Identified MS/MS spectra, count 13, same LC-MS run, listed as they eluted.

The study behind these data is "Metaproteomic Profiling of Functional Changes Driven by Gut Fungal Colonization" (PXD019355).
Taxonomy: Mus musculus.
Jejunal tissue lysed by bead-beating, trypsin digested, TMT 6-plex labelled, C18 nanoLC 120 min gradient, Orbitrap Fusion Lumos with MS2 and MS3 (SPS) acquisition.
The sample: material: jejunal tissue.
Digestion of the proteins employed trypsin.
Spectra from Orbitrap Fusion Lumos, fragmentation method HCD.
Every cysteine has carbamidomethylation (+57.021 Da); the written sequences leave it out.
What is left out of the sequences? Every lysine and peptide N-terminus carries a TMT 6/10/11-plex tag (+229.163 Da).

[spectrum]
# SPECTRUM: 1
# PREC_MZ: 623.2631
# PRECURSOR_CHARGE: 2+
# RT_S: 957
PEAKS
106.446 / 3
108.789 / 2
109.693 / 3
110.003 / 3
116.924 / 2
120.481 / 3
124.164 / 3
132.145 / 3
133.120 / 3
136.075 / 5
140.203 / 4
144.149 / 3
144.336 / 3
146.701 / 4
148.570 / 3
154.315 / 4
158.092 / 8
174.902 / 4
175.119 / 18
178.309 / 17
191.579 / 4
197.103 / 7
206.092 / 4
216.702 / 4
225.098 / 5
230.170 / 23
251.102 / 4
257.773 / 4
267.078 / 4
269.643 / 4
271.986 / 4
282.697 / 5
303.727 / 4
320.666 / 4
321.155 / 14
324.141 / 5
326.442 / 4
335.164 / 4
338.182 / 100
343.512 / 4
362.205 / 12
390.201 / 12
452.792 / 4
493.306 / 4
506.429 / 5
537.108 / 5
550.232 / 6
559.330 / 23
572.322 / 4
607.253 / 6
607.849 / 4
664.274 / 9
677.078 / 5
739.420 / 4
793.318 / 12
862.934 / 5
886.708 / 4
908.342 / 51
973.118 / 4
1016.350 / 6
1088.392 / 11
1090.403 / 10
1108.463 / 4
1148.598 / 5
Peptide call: CCGGEDYR
Confidence in the match: 99%
Modifications: only the fixed ones; Calculated mass: 1244.5117 Da; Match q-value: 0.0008; Species: Mus musculus
Assignments: 136.075 [imm(Y)]; 158.092 [y1-NH3]; 175.119 [y1]; 230.170 [tag ion]; 321.155 [y2-NH3]; 338.182 [y2]; 362.205 [a1]; 390.201 [b1]; 550.232 [b2]; 607.253 [b3]; 664.274 [b4]; 793.318 [b5]; 908.342 [b6]

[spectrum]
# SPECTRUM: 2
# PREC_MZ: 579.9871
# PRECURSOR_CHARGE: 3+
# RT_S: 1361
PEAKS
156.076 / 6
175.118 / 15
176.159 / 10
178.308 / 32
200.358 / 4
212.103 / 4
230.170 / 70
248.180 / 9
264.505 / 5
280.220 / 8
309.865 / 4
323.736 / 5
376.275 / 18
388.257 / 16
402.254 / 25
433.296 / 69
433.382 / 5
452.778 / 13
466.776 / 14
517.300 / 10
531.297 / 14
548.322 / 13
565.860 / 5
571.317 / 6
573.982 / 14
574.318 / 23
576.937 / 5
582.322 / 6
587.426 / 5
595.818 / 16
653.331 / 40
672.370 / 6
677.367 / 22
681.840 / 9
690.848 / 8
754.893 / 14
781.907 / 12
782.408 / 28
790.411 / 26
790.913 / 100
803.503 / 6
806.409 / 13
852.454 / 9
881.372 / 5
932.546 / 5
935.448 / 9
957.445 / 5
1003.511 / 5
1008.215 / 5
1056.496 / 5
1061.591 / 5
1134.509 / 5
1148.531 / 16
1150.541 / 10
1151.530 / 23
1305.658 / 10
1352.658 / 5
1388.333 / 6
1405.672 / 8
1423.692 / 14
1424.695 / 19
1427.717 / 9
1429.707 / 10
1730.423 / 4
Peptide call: KSEEEEDGK
Confidence in the match: 99%
Modifications: only the fixed ones; Calculated mass: 1736.9401 Da; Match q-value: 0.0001; Species: Mus musculus
Assignments: 230.170 [tag ion]; 376.275 [y1]; 402.254 [b3^2+]; 433.296 [y2]; 466.776 [b4^2+]; 531.297 [b5^2+]; 548.322 [y3]; 573.982 [precursor-H2O^3+]; 574.318 [precursor-NH3^3+]; 587.426 [b1]; 595.818 [b6^2+]; 653.331 [b7^2+]; 677.367 [y4]; 681.840 [b8^2+]; 803.503 [b3]; 806.409 [y5]; 932.546 [b4]; 935.448 [y6]; 1061.591 [b5]; 1134.509 [y8-NH3]; 1151.530 [y8]; 1305.658 [b7]

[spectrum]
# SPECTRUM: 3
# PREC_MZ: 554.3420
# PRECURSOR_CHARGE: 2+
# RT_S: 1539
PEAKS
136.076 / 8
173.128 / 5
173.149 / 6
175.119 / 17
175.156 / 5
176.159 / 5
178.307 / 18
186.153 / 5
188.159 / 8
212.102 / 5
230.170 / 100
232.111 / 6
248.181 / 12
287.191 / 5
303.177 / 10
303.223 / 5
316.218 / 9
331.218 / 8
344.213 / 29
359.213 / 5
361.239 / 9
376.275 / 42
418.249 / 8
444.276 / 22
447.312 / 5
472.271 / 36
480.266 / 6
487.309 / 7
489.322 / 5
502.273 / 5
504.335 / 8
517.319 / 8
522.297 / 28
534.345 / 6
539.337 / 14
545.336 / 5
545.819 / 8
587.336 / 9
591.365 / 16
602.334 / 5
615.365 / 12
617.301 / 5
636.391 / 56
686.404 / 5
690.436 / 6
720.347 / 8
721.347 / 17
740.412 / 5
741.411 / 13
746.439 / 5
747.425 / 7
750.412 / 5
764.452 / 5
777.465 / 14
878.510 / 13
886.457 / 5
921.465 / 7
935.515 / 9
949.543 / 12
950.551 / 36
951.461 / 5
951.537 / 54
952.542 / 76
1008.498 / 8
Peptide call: TSVGSAK
Confidence in the match: 99%
Modifications: only the fixed ones; Calculated mass: 1106.6701 Da; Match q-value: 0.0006; Species: Mus musculus
Assignments: 230.170 [tag ion]; 303.223 [a1]; 331.218 [b1]; 376.275 [y1]; 418.249 [b2]; 447.312 [y2]; 489.322 [a3]; 517.319 [b3]; 534.345 [y3]; 545.336 [precursor-H2O^2+]; 591.365 [y4]; 690.436 [y5]; 777.465 [y6]

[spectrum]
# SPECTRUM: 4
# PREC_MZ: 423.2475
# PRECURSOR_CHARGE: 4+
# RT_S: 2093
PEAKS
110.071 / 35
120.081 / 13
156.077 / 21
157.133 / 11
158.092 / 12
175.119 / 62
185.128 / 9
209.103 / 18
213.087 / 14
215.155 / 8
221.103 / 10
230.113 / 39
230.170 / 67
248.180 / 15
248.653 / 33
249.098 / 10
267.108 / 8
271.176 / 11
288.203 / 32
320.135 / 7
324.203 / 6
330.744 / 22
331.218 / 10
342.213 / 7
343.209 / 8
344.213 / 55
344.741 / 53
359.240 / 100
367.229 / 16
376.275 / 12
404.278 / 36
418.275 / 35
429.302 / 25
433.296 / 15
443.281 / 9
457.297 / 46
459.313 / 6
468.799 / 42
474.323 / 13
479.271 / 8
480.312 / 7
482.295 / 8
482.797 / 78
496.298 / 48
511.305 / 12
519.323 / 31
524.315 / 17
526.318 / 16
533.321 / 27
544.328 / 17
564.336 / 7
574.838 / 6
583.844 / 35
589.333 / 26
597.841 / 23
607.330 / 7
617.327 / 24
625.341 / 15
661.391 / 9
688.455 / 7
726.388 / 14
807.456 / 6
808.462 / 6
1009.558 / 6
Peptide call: TKFETEHALR
Confidence in the match: 99%
Modifications: only the fixed ones; Calculated mass: 1688.9615 Da; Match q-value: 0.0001; Species: Mus musculus
Assignments: 110.071 [imm(H)]; 120.081 [imm(F)]; 157.133 [internal AL-CO]; 158.092 [y1-NH3]; 175.119 [y1]; 185.128 [internal AL]; 209.103 [internal HA]; 230.170 [tag ion]; 248.653 [y4^2+]; 249.098 [internal EH-H2O]; 267.108 [internal EH]; 271.176 [y2-NH3]; 288.203 [y2]; 331.218 [b1]; 342.213 [y3-NH3]; 344.741 [b2^2+]; 359.240 [y3]; 418.275 [b3^2+]; 479.271 [y4-NH3]; 482.797 [b4^2+]; 496.298 [y4]; 524.315 [b5-H2O^2+]; 533.321 [b5^2+]; 589.333 [b6-NH3^2+]; 597.841 [b6^2+]; 607.330 [y5-H2O]; 625.341 [y5]; 726.388 [y6]

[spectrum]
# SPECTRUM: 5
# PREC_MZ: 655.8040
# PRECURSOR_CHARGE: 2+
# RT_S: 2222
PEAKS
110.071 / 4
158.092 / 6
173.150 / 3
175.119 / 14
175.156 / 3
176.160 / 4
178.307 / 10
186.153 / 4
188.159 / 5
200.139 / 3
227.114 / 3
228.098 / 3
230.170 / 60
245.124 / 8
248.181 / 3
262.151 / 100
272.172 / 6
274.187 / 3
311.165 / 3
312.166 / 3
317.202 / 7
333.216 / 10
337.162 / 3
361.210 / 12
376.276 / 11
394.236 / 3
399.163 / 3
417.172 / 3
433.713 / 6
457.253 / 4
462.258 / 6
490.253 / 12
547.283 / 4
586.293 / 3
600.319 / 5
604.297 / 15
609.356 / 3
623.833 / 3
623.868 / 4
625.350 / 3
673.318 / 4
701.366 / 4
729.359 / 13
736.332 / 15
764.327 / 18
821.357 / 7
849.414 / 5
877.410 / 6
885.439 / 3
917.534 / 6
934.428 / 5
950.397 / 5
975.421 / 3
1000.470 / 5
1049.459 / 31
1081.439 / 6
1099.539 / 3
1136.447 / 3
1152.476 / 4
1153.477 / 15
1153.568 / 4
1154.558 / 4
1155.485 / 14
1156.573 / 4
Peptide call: MENCLGDSR
Confidence in the match: 99%
Modifications: only the fixed ones; Calculated mass: 1309.5958 Da; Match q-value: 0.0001; Species: Mus musculus
Assignments: 158.092 [y1-NH3]; 175.119 [y1]; 230.170 [tag ion]; 245.124 [y2-NH3]; 262.151 [y2]; 333.216 [a1]; 361.210 [b1]; 417.172 [y4-NH3]; 462.258 [a2]; 490.253 [b2]; 547.283 [y5]; 604.297 [b3]; 736.332 [a4]; 764.327 [b4]; 821.357 [y7]; 849.414 [a5]; 877.410 [b5]; 934.428 [b6]; 950.397 [y8]; 1049.459 [b7]

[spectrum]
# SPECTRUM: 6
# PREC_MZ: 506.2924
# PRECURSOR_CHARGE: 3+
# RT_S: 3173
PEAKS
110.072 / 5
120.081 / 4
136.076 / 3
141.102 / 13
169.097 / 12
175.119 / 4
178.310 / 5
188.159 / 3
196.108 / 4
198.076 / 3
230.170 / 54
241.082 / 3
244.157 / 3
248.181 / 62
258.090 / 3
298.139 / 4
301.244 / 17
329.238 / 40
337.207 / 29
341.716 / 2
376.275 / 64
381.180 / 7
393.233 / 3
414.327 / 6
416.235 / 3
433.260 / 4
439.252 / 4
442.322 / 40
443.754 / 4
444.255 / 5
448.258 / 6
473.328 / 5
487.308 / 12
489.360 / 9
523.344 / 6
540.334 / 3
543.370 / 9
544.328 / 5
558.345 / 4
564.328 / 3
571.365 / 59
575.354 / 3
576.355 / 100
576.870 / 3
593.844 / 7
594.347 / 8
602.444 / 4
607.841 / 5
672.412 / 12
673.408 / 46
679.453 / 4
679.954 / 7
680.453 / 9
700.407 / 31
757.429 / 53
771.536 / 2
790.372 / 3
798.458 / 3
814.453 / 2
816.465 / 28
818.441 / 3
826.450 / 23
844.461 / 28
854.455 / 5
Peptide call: VIEEGSPAEK
Confidence in the match: 99%
Modifications: only the fixed ones; Calculated mass: 1515.8550 Da; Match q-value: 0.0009; Species: Mus musculus
Assignments: 141.102 [internal PA-CO]; 169.097 [internal PA]; 230.170 [tag ion]; 244.157 [y2-H2O^2+]; 298.139 [internal PAE]; 301.244 [a1]; 329.238 [b1]; 337.207 [y4^2+]; 376.275 [y1]; 414.327 [a2]; 442.322 [b2]; 487.308 [y2-H2O]; 543.370 [a3]; 558.345 [y3-H2O]; 571.365 [b3]; 576.355 [y3]; 672.412 [a4]; 673.408 [y4]; 700.407 [b4]; 757.429 [b5]; 816.465 [a6]; 826.450 [b6-H2O]; 844.461 [b6]

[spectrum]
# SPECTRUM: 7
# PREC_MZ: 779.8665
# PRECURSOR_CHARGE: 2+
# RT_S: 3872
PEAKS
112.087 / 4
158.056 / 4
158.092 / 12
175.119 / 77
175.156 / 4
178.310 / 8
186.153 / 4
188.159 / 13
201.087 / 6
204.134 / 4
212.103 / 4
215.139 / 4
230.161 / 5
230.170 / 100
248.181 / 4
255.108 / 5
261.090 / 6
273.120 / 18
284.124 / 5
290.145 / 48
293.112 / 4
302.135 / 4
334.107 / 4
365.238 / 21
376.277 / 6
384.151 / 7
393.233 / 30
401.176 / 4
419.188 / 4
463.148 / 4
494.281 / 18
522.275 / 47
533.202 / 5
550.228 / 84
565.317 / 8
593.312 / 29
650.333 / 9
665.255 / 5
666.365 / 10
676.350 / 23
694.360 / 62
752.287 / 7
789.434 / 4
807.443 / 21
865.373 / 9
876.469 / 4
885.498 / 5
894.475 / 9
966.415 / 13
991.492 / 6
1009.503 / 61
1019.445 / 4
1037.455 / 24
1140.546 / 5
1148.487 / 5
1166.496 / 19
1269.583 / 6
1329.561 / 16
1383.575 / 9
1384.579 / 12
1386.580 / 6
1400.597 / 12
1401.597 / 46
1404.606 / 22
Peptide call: YEATISDMEDR
Confidence in the match: 99%
Modifications: only the fixed ones; Calculated mass: 1557.7184 Da; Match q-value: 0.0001; Species: Mus musculus
Assignments: 112.087 [imm(R-NH3)]; 158.092 [y1-NH3]; 175.119 [y1]; 201.087 [internal EA]; 215.139 [internal TI]; 230.170 [tag ion]; 261.090 [internal ME]; 273.120 [y2-NH3]; 284.124 [internal EAT-H2O]; 290.145 [y2]; 302.135 [internal EAT]; 334.107 [internal SDM]; 365.238 [a1]; 393.233 [b1]; 401.176 [y3-H2O]; 419.188 [y3]; 463.148 [internal SDME]; 494.281 [a2]; 522.275 [b2]; 533.202 [y4-NH3]; 550.228 [y4]; 565.317 [a3]; 593.312 [b3]; 665.255 [y5]; 666.365 [a4]; 676.350 [b4-H2O]; 694.360 [b4]; 752.287 [y6]; 789.434 [b5-H2O]; 807.443 [b5]; 865.373 [y7]; 876.469 [b6-H2O]; 894.475 [b6]; 966.415 [y8]; 991.492 [b7-H2O]; 1009.503 [b7]; 1019.445 [y9-H2O]; 1037.455 [y9]; 1140.546 [b8]; 1148.487 [y10-H2O]; 1166.496 [y10]; 1269.583 [b9]

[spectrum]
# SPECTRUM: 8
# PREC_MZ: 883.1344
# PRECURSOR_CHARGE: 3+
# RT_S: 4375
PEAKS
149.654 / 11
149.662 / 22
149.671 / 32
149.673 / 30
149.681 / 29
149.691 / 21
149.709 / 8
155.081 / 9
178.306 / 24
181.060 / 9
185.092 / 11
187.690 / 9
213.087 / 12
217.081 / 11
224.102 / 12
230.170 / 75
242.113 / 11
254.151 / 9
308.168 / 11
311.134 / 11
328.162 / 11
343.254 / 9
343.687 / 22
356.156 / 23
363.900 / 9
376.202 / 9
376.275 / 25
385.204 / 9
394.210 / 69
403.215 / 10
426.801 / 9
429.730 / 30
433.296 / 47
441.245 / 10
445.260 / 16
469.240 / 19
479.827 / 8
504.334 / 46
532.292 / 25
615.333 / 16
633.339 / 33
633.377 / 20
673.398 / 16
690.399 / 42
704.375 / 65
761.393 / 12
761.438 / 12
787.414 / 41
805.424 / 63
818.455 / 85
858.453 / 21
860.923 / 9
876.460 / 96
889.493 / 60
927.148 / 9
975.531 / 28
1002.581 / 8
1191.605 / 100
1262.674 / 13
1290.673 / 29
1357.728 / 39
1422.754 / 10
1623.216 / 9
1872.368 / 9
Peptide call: SGASTATAVTDVPSGNLAGAGEAGK
Confidence in the match: 99%
Modifications: only the fixed ones; Calculated mass: 2646.3866 Da; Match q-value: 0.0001; Species: Mus musculus
Assignments: 185.092 [internal PS]; 217.081 [internal TD]; 224.102 [internal PSG-H2O]; 230.170 [tag ion]; 242.113 [internal PSG]; 356.156 [internal PSGN]; 376.275 [y1]; 433.296 [y2]; 445.260 [b3]; 469.240 [internal PSGNL]; 504.334 [y3]; 532.292 [b4]; 615.333 [b5-H2O]; 633.339 [b5]; 633.377 [y4]; 690.399 [y5]; 704.375 [b6]; 761.438 [y6]; 787.414 [b7-H2O]; 805.424 [b7]; 818.455 [y7]; 858.453 [b8-H2O]; 876.460 [b8]; 889.493 [y8]; 975.531 [b9]; 1002.581 [y9]; 1191.605 [b11]; 1262.674 [a12]; 1290.673 [b12]; 1357.728 [y13]

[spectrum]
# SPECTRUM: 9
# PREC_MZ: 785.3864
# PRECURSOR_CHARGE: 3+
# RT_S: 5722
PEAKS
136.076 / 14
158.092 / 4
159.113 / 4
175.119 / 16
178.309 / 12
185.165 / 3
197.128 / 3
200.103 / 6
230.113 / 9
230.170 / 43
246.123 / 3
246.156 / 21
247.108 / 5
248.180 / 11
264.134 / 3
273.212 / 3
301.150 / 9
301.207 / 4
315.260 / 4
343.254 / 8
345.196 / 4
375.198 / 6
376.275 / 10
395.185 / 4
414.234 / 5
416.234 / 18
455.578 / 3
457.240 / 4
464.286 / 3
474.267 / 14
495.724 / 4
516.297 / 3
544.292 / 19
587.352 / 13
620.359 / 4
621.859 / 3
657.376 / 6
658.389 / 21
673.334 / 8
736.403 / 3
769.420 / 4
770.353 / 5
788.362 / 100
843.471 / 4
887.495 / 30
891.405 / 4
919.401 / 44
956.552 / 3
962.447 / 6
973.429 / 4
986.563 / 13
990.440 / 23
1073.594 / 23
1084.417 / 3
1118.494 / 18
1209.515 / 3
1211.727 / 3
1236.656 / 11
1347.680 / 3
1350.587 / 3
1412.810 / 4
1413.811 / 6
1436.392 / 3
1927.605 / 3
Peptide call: ADQEDMAQYSVTQAIVEAR
Confidence in the match: 99%
Modifications: only the fixed ones; Calculated mass: 2353.1423 Da; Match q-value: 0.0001; Species: Mus musculus
Assignments: 136.076 [imm(Y)]; 158.092 [y1-NH3]; 175.119 [y1]; 200.103 [internal AQ]; 230.113 [internal TQ]; 230.170 [tag ion]; 246.156 [y2]; 273.212 [a1]; 301.150 [internal TQA]; 301.207 [b1]; 375.198 [y3]; 414.234 [internal TQAI]; 416.234 [b2]; 457.240 [y4-NH3]; 474.267 [y4]; 516.297 [a3]; 544.292 [b3]; 587.352 [y5]; 658.389 [y6]; 673.334 [b4]; 769.420 [y7-NH3]; 770.353 [b5-H2O]; 788.362 [b5]; 887.495 [y8]; 891.405 [a6]; 919.401 [b6]; 962.447 [a7]; 986.563 [y9]; 990.440 [b7]; 1073.594 [y10]; 1118.494 [b8]; 1236.656 [y11]; 1347.680 [y12-NH3]; 1350.587 [b10-H2O]

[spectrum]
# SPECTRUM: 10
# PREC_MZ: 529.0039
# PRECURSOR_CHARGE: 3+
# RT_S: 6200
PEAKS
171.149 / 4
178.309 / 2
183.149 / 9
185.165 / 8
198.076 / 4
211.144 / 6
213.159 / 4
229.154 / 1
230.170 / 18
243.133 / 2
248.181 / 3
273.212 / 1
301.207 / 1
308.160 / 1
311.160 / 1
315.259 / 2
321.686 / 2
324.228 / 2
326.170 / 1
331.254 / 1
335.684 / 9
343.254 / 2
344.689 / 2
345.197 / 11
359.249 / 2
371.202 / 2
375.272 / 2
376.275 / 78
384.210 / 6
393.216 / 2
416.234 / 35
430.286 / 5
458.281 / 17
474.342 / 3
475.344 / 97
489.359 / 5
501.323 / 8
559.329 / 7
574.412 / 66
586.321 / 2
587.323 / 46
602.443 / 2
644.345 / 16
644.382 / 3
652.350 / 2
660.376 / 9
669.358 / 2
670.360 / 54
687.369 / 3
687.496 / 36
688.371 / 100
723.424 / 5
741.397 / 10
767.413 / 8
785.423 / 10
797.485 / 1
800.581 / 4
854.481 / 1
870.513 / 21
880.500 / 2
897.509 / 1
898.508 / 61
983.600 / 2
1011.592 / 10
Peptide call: DLETPIIVVK
Confidence in the match: 99%
Modifications: only the fixed ones; Calculated mass: 1583.9904 Da; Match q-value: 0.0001; Species: Mus musculus
Assignments: 183.149 [internal PI-CO]; 185.165 [internal IV-CO]; 211.144 [internal PI]; 213.159 [internal IV]; 230.170 [tag ion]; 243.133 [internal LE]; 324.228 [internal PII]; 345.197 [b1]; 359.249 [y1-NH3]; 376.275 [y1]; 430.286 [a2]; 458.281 [b2]; 475.344 [y2]; 559.329 [a3]; 574.412 [y3]; 587.323 [b3]; 660.376 [a4]; 670.360 [b4-H2O]; 687.496 [y4]; 688.371 [b4]; 767.413 [b5-H2O]; 785.423 [b5]; 800.581 [y5]; 870.513 [a6]; 880.500 [b6-H2O]; 898.508 [b6]; 983.600 [a7]; 1011.592 [b7]

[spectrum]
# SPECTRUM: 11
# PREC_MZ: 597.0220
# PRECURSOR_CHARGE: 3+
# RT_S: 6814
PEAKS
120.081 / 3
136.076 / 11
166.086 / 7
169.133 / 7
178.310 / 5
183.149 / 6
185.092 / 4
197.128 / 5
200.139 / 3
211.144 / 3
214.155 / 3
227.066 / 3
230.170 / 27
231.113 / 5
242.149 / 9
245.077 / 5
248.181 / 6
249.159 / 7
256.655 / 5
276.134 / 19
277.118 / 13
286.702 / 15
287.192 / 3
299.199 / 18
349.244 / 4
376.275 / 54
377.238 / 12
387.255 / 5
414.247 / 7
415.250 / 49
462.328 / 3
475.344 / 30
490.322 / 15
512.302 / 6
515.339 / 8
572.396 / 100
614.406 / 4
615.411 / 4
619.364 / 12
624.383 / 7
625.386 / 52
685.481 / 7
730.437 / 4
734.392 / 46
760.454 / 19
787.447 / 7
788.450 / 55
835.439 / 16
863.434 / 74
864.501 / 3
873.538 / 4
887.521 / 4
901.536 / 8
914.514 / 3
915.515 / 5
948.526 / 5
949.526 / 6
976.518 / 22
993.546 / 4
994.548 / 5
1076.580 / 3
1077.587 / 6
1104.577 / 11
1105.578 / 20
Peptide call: FIEDELQIPVK
Confidence in the match: 99%
Modifications: only the fixed ones; Calculated mass: 1788.0439 Da; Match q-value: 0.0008; Species: Mus musculus
Assignments: 120.081 [imm(F)]; 169.133 [internal PV-CO]; 183.149 [internal IP-CO]; 197.128 [internal PV]; 211.144 [internal IP]; 214.155 [internal LQ-CO]; 227.066 [internal ED-H2O]; 230.170 [tag ion]; 242.149 [internal LQ]; 245.077 [internal ED]; 286.702 [y3^2+]; 349.244 [a1]; 376.275 [y1]; 377.238 [b1]; 462.328 [a2]; 475.344 [y2]; 490.322 [b2]; 572.396 [y3]; 619.364 [b3]; 685.481 [y4]; 734.392 [b4]; 835.439 [a5]; 863.434 [b5]; 948.526 [a6]; 949.526 [a6 M+1]; 976.518 [b6]; 1076.580 [a7]; 1104.577 [b7]

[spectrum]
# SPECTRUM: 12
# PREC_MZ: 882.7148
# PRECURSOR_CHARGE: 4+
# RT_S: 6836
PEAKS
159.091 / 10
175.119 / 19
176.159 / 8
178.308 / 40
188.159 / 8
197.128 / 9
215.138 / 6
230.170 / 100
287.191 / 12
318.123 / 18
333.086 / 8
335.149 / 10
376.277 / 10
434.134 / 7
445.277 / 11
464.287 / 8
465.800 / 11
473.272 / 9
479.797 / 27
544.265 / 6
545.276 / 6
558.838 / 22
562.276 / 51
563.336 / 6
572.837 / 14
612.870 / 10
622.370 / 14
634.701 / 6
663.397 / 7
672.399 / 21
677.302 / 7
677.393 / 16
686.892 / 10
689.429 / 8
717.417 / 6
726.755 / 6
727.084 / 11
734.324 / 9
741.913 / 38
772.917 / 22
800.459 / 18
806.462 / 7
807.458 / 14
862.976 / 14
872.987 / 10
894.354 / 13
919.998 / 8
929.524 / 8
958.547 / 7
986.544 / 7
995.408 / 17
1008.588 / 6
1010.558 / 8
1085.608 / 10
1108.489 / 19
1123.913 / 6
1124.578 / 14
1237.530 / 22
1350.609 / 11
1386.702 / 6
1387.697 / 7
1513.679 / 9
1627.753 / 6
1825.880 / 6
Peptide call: GWKQWVEGDKLYLELTCGDQVCR
Confidence in the match: 99%
Modifications: only the fixed ones; Calculated mass: 3526.8310 Da; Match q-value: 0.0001; Species: Mus musculus
Assignments: 159.091 [imm(W)]; 175.119 [y1]; 197.128 [internal LT-H2O]; 215.138 [internal LT]; 230.170 [tag ion]; 287.191 [b1]; 318.123 [y2-NH3]; 333.086 [internal CGD]; 335.149 [y2]; 434.134 [internal TCGD]; 445.277 [a2]; 473.272 [b2]; 479.797 [b4^2+]; 544.265 [y4-H2O]; 562.276 [y4]; 572.837 [b5^2+]; 622.370 [b6^2+]; 634.701 [b10^3+]; 672.399 [b11^3+]; 677.302 [y5]; 686.892 [b7^2+]; 726.755 [b12^3+]; 727.084 [b12^3+ M+1]; 734.324 [y6]; 772.917 [b9^2+]; 807.458 [b14^3+]; 894.354 [y7]; 995.408 [y8]; 1108.489 [y9]; 1237.530 [y10]; 1350.609 [y11]; 1513.679 [y12]

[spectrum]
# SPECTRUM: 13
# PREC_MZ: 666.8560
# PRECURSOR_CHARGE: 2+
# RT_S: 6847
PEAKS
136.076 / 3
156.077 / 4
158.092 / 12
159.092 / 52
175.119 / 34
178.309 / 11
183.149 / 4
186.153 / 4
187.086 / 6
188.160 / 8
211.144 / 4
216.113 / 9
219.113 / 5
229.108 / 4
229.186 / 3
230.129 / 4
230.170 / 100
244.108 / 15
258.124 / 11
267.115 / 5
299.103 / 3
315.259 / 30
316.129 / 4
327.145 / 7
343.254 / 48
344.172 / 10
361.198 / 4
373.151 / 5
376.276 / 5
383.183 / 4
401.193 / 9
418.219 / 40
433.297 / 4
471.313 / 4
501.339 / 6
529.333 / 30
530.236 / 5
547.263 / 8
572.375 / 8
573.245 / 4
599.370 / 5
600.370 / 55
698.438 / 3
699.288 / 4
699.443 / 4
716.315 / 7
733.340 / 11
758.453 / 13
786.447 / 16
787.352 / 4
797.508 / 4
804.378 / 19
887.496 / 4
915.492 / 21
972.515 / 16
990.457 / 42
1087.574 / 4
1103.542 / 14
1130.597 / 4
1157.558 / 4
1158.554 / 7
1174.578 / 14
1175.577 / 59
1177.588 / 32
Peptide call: LWAWEGWR
Confidence in the match: 99%
Modifications: only the fixed ones; Calculated mass: 1331.6978 Da; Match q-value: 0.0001; Species: Mus musculus
Assignments: 158.092 [y1-NH3]; 159.092 [imm(W)]; 175.119 [y1]; 216.113 [internal GW-CO]; 230.129 [internal WA-CO]; 230.170 [tag ion]; 244.108 [internal GW]; 258.124 [internal WA]; 315.259 [a1]; 316.129 [internal WE]; 343.254 [b1]; 344.172 [y2-NH3]; 361.198 [y2]; 373.151 [internal WEG]; 401.193 [y3-NH3]; 418.219 [y3]; 501.339 [a2]; 529.333 [b2]; 530.236 [y4-NH3]; 547.263 [y4]; 572.375 [a3]; 573.245 [internal WAWE]; 600.370 [b3]; 716.315 [y5-NH3]; 733.340 [y5]; 758.453 [a4]; 786.447 [b4]; 787.352 [y6-NH3]; 804.378 [y6]; 887.496 [a5]; 915.492 [b5]; 972.515 [b6]; 990.457 [y7]